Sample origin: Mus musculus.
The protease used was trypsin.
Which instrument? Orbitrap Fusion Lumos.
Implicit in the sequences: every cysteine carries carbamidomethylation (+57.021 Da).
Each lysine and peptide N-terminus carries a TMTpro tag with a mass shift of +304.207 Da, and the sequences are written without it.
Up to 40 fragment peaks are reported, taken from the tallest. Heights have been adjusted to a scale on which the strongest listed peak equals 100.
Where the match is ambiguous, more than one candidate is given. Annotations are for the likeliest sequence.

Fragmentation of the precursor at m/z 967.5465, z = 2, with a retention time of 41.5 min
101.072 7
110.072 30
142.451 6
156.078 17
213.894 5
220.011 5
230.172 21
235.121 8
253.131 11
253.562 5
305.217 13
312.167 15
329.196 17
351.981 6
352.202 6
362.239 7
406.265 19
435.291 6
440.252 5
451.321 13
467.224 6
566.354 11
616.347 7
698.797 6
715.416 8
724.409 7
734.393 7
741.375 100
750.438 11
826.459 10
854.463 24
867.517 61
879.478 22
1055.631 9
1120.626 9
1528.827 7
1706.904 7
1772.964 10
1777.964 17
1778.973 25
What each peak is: y3 at 329.196; y6 at 616.347; y7 at 715.416; y10 at 1055.631; b1 at 406.265; b5 at 750.438; b6 at 879.478; b8 at 1120.626; y3-NH3 at 312.167; imm(Q) at 101.072; cleaved tag at 305.217
Call: TSSGLELQVVTSVPGR 0.90
Elemental formula: C77[13C]7H145N21[15N]2O28
Calculated mass: 1933.0805 Da
Precursor mass error: -1.1 ppm
Intensity explained: 23%
Bond coverage: 7 of 15
Protein match: Glutathione reductase, mitochondrial (Gsr, P47791)
Residues: 279-294
Observed mass: 1933.078 Da
Order taken from the database: S2-L5, L7-Q8, T11-V13, P14-R16